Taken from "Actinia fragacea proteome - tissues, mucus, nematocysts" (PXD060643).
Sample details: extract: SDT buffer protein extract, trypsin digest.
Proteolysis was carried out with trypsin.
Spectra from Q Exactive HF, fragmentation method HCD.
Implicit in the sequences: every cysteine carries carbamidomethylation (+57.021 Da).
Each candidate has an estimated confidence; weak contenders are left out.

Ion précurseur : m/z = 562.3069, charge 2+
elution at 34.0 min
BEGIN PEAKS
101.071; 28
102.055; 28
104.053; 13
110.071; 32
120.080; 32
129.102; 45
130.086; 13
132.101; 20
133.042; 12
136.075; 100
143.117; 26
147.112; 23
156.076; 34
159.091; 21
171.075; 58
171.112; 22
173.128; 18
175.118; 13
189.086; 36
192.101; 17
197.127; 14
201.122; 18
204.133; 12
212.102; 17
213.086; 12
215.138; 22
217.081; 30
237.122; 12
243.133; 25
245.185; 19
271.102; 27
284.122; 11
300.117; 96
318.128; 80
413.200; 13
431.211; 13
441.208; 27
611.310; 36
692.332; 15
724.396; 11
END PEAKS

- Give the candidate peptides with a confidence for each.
  VAQTIGIAVDH [0.99]

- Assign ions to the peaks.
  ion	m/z
imm Q	101.071
imm H	110.071
a2	143.117
y1	156.076
b2	171.112
y2	271.102
y4	441.208
y6	611.310
y7	724.396

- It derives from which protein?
  60S ribosomal protein L13 (LOC116297837, A0A6P8I3C7, Actinia tenebrosa), residues 90 to 100.

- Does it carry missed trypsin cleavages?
  No.

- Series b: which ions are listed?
  b2.